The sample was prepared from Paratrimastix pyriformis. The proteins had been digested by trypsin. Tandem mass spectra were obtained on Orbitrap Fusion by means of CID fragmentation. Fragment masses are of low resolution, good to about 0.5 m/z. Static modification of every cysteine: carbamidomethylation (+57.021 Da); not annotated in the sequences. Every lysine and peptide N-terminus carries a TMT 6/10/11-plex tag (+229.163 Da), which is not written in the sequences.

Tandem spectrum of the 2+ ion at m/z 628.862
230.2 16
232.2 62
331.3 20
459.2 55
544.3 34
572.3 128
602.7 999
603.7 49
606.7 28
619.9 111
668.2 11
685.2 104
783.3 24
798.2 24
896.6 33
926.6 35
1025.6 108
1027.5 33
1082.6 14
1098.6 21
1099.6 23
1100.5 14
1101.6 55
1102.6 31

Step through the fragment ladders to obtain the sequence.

The 2+ precursor ion, m/z 628.862, has neutral mass 1255.709 Da.

The y series goes from the C-terminus, and its starting value is water plus a proton (19.018):
y2 232.2: +213.2 = perhaps G + R, or N + V (order unknown)
y? 685.2: +453.0 = residues not identified by this step
y? 926.6: +241.4 = perhaps L/I + Q (order unknown)
Subtracting the last y ion from MH+: 330.1 = T with the terminal +229.16

b-ion series, N-terminus onward, starting at 1.007 (a proton):
b1 331.3: +330.3 = T with the terminal +229.16
b2 459.2: +127.9 = Q
b3 572.3: +113.1 = L/I
b5 783.3: +211.0 = perhaps N + P (order unknown)
b6 896.6: +113.3 = L/I
b7 1025.6: +129.0 = E
b8 1082.6: +57.0 = G
Gap between the last b ion and the whole peptide (MH+, less water): 156.1 = R

What the steps support is TQL(211.0 Da)LEGR; they leave the rest open. Read L as L or I.

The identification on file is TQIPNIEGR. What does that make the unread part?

- PN: calculated 211.096, observed 211.0
Its calculated mass is 1255.709 Da, and the precursor gives 1255.709.

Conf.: 0.99
Assigned peaks:
| m/z | ion |
|---|---|
| 232.2 | y2 |
| 331.3 | b1 |
| 459.2 | b2 |
| 544.3 | a3 |
| 572.3 | b3 |
| 619.9 | p-18^2 |
| 685.2 | y6 |
| 783.3 | b5 |
| 896.6 | b6 |
| 926.6 | y8 |
| 1025.6 | b7 |
| 1082.6 | b8 |